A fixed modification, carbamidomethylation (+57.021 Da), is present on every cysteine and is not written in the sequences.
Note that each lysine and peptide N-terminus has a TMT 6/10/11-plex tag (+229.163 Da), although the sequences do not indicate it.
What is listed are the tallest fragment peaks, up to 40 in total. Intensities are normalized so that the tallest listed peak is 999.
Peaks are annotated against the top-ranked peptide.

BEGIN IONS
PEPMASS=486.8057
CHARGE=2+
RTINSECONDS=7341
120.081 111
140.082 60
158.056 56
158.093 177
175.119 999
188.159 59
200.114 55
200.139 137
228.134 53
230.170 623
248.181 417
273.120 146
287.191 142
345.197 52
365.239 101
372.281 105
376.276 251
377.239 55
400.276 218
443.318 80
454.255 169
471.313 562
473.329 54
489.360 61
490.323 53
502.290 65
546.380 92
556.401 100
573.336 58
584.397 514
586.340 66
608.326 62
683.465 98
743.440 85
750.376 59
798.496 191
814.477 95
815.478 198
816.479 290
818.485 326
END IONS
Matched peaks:
y1	175.119
y5	573.336
b1	287.191
b2	400.276
b3	471.313
b4	584.397
b5	683.465
b6	798.496
y1-NH3	158.093
y2-NH3	273.120
a2	372.281
a3	443.318
a4	556.401
cleaved tag	230.170
Likeliest peptide: GLALVDR - 99%
Precursor mass error: +0.2 ppm
Share of listed intensity explained: 57%
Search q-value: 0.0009
From protein: Sister chromatid cohesion protein DCC1 (DSCC1, Q9BVC3)
Species: Homo sapiens
Precursor neutral mass: 971.597 Da
Order not shown by the fragments: none

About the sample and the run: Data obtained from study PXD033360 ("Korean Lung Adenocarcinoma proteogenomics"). Sampled organism(s): Homo sapiens. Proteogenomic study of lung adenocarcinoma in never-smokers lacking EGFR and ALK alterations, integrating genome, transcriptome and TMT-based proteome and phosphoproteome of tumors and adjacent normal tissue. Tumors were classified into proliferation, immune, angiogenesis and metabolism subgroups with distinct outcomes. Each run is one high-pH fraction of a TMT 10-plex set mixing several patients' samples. Experimental condition: material: lung tissue; clinical group: never-smoker lung adenocarcinoma without EGFR or ALK alteration; extract: tryptic peptides, high-pH reversed-phase fraction, global proteome; fraction: 23. The digestion used trypsin. The peptide ions were fragmented by HCD; the mass spectrometer was Q Exactive.